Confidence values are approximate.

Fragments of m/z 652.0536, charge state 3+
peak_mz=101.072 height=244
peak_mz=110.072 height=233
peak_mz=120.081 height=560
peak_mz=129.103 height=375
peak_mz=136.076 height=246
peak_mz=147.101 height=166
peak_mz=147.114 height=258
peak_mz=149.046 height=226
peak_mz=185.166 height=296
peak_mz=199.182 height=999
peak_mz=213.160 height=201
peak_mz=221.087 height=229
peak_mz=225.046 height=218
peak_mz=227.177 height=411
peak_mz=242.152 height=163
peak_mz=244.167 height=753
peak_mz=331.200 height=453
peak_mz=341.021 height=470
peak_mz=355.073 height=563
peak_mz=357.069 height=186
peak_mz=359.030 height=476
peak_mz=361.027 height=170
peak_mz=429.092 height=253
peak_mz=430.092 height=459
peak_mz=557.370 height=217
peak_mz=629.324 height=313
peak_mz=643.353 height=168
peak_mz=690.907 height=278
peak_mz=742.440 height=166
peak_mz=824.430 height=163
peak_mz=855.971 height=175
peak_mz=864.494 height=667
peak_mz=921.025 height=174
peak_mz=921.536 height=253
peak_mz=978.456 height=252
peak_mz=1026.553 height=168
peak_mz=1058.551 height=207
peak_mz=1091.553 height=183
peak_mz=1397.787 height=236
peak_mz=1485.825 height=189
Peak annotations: 147.114 (y1+); 244.167 (y2+); 331.200 (y3+); 557.370 (y5+); 690.907 (y12++); 864.494 (y15++); 227.177 (b2+); 1397.787 (b12+); 129.103 (y1-H2O+); 199.182 (a2+); 120.081 (immonium F)
Top candidate: ILSFILDRNPDILLSPK [90%]
Modifications: none
Share of listed intensity explained: 42%
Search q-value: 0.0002
Organism: Saccharomyces cerevisiae
Measured neutral mass: 1953.139 Da
Stretches of unproven order: S3-I5, L6-I12

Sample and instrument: Sample from Saccharomyces cerevisiae. Recorded for this sample: material: mitochondria; genotype: wild type; method: Orbitrap Exploris 480, DDA positive mode. For digestion, trypsin was used. Spectra were acquired by HCD fragmentation.